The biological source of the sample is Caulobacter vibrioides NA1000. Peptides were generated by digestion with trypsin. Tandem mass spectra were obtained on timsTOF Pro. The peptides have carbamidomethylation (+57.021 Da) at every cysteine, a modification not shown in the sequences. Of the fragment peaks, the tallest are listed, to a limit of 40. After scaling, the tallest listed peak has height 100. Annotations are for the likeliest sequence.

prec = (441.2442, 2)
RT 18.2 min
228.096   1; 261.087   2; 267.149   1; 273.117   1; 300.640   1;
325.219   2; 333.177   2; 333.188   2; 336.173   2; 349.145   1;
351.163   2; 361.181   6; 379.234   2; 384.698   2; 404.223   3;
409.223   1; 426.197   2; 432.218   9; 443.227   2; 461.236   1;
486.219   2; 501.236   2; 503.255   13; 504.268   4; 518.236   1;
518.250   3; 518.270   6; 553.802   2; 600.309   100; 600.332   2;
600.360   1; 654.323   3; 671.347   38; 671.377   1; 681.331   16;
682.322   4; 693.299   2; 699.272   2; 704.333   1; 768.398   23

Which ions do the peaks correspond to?
y3	361.181
y4	432.218
y5	503.255
y6	600.309
y7	671.347
y7++	336.173
y8	768.398
y8++	384.698
b4	379.234
y2-NH3	273.117
y7-NH3	654.323
internal PAAAD	426.197

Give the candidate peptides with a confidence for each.
- IPAPAAADR 0.99